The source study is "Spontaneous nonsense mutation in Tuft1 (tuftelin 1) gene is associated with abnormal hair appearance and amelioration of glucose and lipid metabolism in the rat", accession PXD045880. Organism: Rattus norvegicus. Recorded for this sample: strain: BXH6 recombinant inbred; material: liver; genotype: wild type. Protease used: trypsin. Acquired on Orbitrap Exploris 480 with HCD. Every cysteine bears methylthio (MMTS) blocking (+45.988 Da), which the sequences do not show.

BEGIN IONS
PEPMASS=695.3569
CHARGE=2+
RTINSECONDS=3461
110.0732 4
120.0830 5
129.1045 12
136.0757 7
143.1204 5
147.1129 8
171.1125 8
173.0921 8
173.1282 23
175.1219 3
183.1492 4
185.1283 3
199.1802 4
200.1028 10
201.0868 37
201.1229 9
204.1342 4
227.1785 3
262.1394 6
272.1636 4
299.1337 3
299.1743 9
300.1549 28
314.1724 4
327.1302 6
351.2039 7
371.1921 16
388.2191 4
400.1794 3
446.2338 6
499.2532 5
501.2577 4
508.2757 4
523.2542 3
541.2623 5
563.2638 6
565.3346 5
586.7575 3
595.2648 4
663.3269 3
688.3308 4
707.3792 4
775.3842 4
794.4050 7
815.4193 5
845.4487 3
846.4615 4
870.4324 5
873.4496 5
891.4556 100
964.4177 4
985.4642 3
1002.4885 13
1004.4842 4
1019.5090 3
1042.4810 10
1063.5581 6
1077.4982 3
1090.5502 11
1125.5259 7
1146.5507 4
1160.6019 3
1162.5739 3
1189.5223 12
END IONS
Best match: AEVAQPGGDTIFGK
Probability: 0.99
Chemical formula: C61H96N16O21
Monoisotopic mass: 1388.6936 Da
Bonds covered: 9 of 13
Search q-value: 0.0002
Organism: Rattus norvegicus
Neutral mass: 1388.699 Da
Peak annotations:
imm F	120.0830
y1	147.1129
int(VA)	171.1125
a2	173.0921
int(AQ)	200.1028
b2	201.0868
y2	204.1342
a3	272.1636
b3	300.1549
int(PGGD)	327.1302
y3	351.2039
b4	371.1921
y9^2	446.2338
b5	499.2532
y10-18^2	501.2577
int(PGGDTI)	541.2623
y5	565.3346
y8	794.4050
y9-18	873.4496
y9	891.4556
y10-17	1002.4885
y10	1019.5090
y11	1090.5502